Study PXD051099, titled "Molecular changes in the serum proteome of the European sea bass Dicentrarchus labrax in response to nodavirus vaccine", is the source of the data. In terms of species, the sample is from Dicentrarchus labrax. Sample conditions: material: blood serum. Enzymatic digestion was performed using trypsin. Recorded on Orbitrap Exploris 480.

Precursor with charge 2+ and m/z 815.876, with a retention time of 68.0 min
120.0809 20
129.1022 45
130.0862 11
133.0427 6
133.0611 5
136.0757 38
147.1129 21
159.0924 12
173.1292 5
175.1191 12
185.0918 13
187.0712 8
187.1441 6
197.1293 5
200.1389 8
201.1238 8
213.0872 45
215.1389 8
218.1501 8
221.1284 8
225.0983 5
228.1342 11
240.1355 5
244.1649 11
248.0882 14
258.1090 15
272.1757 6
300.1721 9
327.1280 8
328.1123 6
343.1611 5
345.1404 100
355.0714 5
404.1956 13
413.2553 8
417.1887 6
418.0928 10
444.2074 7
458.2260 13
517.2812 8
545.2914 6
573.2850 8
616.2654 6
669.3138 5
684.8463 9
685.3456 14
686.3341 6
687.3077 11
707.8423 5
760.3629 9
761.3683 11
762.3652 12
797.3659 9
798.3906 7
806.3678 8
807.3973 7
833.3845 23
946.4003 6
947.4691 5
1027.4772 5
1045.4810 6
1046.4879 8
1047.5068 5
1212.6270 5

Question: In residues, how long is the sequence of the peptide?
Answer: Length: 15 residues.

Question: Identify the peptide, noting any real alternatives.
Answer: GEALTEETDVQLPDN, probability 0.99

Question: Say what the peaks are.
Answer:
133.0611	y1
187.0712	b2
248.0882	y2
258.1090	b3
327.1280	y3-18
328.1123	y3-17
343.1611	int DVQ
345.1404	y3
444.2074	int TDVQ
458.2260	y4
685.3456	y6
946.4003	b9
1045.4810	b10

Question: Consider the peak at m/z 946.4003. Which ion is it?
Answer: m/z 946.4003 corresponds to b9, i.e. the first 9 residues (GEALTEETD), charge 1+.

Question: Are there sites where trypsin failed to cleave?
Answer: Missed sites: 0.

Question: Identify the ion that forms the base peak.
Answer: The peak at m/z 345.1404 belongs to y3, i.e. the last 3 residues (PDN), charge 1+.